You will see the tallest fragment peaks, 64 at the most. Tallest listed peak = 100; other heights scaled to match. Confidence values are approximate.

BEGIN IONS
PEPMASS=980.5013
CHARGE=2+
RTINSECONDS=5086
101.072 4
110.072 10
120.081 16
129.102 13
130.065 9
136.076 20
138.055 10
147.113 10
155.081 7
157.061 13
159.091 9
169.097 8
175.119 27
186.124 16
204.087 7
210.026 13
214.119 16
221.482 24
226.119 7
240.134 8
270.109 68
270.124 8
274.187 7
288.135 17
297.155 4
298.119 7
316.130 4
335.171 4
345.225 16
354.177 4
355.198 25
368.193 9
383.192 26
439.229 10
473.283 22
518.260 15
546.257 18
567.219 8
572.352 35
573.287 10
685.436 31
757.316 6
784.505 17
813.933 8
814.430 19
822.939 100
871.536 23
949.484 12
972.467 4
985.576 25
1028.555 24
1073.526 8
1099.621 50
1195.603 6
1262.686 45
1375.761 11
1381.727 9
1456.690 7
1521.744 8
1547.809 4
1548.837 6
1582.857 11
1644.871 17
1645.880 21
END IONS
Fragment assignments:
175.119 → y1
274.187 → y2
345.225 → y3
473.283 → y4
572.352 → y5
685.436 → y6
784.505 → y7
871.536 → y8
985.576 → y9
1099.621 → y10
1262.686 → y11
1375.761 → y12
1547.809 → y14
1644.871 → y15
822.939 → y15^2
316.130 → b2
813.933 → y15-H2O^2
814.430 → y15-NH3^2
298.119 → b2-H2O
567.219 → b5-H2O
288.135 → a2
155.081 → internal PG
270.109 → internal PGD
383.192 → internal PGDL
546.257 → internal PGDLY
101.072 → Q immonium
136.076 → Y immonium
159.091 → W immonium
1645.880 → y15 13C
Candidate: EWPGDLYNNSVIVQAVR - 0.99
Modified residues: none; Calculated mass: 1958.9850 Da; Error: +1.5 ppm; Explained intensity: 64%; Observed mass: 1958.988 Da; Order not shown by the fragments: E1-W2, G4-D5

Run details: Species sampled: Homo sapiens. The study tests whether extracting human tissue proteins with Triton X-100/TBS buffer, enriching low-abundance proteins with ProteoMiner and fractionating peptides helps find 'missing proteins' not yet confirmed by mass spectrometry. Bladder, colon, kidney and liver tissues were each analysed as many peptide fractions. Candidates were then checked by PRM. The sample: material: kidney tissue; method: LC-MS/MS, Q Exactive HF. The proteins had been digested by trypsin. Fragmented using HCD.